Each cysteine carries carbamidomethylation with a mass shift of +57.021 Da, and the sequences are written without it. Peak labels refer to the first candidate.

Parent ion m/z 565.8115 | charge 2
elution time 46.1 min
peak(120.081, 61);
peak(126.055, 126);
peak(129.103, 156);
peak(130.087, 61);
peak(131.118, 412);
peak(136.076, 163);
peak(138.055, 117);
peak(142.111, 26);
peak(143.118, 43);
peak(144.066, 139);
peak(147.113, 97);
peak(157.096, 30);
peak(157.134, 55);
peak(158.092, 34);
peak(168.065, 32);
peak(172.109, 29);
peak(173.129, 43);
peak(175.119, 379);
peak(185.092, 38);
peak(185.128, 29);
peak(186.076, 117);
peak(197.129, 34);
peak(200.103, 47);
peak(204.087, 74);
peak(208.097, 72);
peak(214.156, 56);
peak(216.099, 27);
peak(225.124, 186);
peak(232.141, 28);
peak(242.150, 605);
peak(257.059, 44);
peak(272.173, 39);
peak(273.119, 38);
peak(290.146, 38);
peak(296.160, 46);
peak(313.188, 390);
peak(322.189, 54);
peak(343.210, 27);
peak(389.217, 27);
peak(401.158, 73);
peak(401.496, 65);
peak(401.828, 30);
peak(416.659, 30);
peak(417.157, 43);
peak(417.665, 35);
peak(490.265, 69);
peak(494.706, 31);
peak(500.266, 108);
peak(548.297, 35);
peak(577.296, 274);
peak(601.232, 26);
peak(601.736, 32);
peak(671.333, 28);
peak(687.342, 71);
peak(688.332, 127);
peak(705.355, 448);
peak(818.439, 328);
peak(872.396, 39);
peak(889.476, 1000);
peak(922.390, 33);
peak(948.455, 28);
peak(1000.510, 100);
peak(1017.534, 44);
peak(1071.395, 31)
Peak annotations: y1 +R 175.12 | y2 +D 290.15 | y3 +V 389.22 | y4 +T 490.27 | y5 +S 577.30 | y6 +Q 705.36 | y7 +I 818.44 | y8 +A 889.48 | y9 +Q 1017.53 | b2 +LQ 242.15 | b3 +A 313.19 | y1-17 158.09 | y2-17 273.12 | y6-18 687.34 | y6-17 688.33 | y9-17 1000.51 | y9-18^2+ 500.27 | b2-17 225.12 | b3-17 296.16 | a2 214.16 | int. AI-28 157.13 | int. QA-28 172.11 | int. AI 185.13 | int. QA 200.10 | int. QS 216.10
Leading candidate: LQAIQSTVDR, confident
Mods: none
Calculated monoisotopic mass: 1129.6091 Da
Error: -0.6 ppm
Observed mass: 1129.608 Da

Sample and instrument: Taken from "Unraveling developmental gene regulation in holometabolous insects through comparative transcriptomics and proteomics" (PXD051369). The sample was obtained from Bombyx mori. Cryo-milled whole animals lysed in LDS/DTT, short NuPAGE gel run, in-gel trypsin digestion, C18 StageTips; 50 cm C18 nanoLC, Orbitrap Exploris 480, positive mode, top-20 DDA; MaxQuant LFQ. Sample details: material: whole animal; time: pupa, day 3 post-pupation; stage: pupa. The peptides result from digestion with trypsin. Acquired on Orbitrap Exploris 480 with HCD.